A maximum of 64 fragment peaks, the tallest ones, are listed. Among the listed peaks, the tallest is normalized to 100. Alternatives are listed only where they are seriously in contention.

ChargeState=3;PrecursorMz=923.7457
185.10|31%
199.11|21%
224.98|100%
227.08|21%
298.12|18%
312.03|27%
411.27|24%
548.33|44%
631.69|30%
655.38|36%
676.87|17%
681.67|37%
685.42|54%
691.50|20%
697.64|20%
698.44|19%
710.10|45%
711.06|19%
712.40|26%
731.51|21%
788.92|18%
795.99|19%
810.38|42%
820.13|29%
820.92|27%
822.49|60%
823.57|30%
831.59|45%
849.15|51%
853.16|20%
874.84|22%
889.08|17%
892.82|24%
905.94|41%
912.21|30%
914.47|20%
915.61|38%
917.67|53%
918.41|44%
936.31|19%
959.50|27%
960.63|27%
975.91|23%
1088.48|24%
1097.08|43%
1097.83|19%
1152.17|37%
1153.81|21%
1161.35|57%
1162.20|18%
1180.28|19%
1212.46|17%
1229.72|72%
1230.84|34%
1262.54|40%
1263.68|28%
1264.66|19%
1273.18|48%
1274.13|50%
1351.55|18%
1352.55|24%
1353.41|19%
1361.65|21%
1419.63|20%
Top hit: SHSHQDEDEDEVVSSEHHHHILR(+10)
Reliability: 99%
Bonds covered: 17 of 22
Source protein: Sarcoplasmic reticulum histidine-rich calcium-binding protein (HRC, P23327)
Position in protein: 157-179
Taxon: Homo sapiens
Explained peaks: 224.98: b2 or b4++, 1229.72: y20++, 822.49: y6, 1161.35: y19++, 685.42: y5, 849.15: y21+++, 1273.18: y21++, 548.33: y4, 1097.08: y18++, 905.94: b16++, 1262.54: y10, 681.67: y11++, 655.38: b11++, 185.10: y1, 823.57: y6 iso1, 820.13: y20+++, 1263.68: y10 iso1, 312.03: b3, 959.50: y7, 411.27: y3, 1088.48: y8, 1361.65: y11, 853.16: y14++, 1180.28: b20++ or b10, 936.31: b8, 788.92: b14-H2O++, 298.12: y2

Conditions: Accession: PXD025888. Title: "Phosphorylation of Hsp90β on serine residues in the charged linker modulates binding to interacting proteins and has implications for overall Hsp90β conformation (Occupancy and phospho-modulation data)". Sample species: Homo sapiens. The instrument used was Orbitrap Fusion. The fragment scans are low resolution (about ±0.5 m/z).